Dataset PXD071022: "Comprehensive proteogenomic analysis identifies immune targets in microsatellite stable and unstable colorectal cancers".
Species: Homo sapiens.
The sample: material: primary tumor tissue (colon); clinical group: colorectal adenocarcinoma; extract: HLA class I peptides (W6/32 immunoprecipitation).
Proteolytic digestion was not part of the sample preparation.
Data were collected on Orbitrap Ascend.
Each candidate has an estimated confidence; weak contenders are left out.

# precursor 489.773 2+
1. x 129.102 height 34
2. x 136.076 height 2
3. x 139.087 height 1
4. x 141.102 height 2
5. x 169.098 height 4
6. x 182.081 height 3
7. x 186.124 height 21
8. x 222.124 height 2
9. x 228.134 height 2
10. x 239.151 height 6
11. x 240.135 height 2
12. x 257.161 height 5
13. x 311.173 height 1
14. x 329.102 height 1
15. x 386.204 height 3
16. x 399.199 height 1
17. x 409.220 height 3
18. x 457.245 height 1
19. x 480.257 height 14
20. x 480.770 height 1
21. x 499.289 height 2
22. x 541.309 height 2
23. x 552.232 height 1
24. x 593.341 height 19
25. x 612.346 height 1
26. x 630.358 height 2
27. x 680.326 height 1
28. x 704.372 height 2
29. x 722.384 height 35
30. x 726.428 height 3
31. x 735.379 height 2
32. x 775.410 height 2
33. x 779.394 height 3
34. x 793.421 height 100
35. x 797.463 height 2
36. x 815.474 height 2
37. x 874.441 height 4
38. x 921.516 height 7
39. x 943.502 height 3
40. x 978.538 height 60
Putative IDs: {"GKAEIARAY": "99%"}
Modified residues: none | Matched intensity: 82% | Backbone bonds with an ion: 8 of 8 | Protein: DnaJ homolog subfamily C member 25 (DNAJC25, Q9H1X3) | Location: 61-69 | Species: Homo sapiens
Peak assignments:
136.076	immonium Y
169.098	b2-NH3
182.081	y1
186.124	b2
239.151	b3-H2O
240.135	b3-NH3
257.161	b3
386.204	b4
409.220	y3
480.257	y4
480.770	prec-H2O++
499.289	b5
593.341	y5
704.372	y6-H2O
722.384	y6
726.428	b7
775.410	y7-H2O
793.421	y7
797.463	b8
921.516	y8
978.538	prec